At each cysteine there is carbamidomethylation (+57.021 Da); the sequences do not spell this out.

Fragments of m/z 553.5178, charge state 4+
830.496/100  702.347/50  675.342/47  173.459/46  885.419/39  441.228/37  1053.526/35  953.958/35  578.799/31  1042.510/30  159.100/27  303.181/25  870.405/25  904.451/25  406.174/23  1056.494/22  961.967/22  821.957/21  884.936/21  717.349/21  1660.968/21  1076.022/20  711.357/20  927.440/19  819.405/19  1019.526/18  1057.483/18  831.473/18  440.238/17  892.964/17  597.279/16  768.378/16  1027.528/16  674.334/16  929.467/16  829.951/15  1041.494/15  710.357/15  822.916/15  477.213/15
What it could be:
- CLDAVVSTRHEM(ox)LPEFYK, probability 90%
Error: -3.6 ppm
Intensity explained: 24%
Species: Mus musculus
Neutral mass: 2210.042 Da
Matched peaks: 406.174 c3+, 441.228 z3+, 477.213 c4+, 578.799 c10++, 597.279 z9++, 675.342 c6+, 927.440 z7+, 1019.526 c9+, 1041.494 c17++, 1056.494 z8+

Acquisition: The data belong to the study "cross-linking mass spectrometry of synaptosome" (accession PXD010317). Sampled organism(s): Mus musculus. Conditions of this sample: run type: fraction series; strain: C57BL/6; material: hippocampus; extract: synaptosome fraction; treatment: DSSO cross-linking; fraction: SCX fraction 19. Proteolytic enzyme: trypsin. Tandem mass spectra were obtained on LTQ Orbitrap Elite by means of ETD fragmentation.